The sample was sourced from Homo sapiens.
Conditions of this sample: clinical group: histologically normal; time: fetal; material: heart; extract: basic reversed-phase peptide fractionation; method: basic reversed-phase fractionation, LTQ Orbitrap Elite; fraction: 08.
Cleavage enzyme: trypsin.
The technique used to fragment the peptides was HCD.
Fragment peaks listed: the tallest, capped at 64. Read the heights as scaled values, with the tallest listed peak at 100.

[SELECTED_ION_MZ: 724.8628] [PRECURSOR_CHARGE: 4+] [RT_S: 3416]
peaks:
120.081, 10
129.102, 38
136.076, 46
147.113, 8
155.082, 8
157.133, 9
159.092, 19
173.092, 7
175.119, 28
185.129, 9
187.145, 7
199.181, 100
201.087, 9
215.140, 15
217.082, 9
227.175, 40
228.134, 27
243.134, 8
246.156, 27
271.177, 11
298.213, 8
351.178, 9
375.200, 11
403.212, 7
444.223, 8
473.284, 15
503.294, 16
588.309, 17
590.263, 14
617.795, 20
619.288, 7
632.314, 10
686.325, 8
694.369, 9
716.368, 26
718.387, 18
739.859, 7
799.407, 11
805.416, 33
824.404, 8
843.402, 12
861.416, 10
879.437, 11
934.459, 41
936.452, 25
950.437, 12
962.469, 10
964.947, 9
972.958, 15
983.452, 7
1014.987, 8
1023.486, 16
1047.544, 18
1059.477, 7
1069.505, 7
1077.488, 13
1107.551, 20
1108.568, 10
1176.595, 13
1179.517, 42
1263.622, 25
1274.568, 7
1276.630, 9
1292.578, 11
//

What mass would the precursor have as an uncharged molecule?
2895.422 Da [(m/z − 1.00728) × 4].

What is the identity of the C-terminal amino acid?
Arginine (R).

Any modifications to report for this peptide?
No reportable modification.

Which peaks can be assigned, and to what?
175.119 = y1 +R, 246.156 = y2 +A, 375.200 = y3 +E, 503.294 = y4 +K, 718.387 = y6 +SQ, 805.416 = y7 +S, 403.212 = y7^2, 934.459 = y8 +E, 1047.544 = y9 +L, 1176.595 = y10 +E, 1263.622 = y11 +S, 632.314 = y11^2, 739.859 = y13^2 +SQ, 950.437 = y16^2 +YEE, 227.175 = b2 +IL, 298.213 = b3 +A, 1069.505 = y18-H2O^2, 199.181 = a2, 157.133 = internal-LA-CO, 173.092 = internal-AE-CO, 185.129 = internal-LA, 201.087 = internal-AE, 215.140 = internal-EL-CO, 217.082 = internal-ES, 243.134 = internal-EL, 444.223 = internal-EWK, 136.076 = imm Y, 159.092 = imm W

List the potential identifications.
ILAEWKQKYEESQSELESSQKEAR
Probability correct: 0.99
Could also be: none found

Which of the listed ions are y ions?
y1, y2, y3, y4, y6, y7, y8, y9, y10, y11, y13 and y16.

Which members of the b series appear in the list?
b2 and b3.

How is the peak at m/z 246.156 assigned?
The peak at m/z 246.156 is the ion y2, which here means the last 2 residues (AR), charge 1+.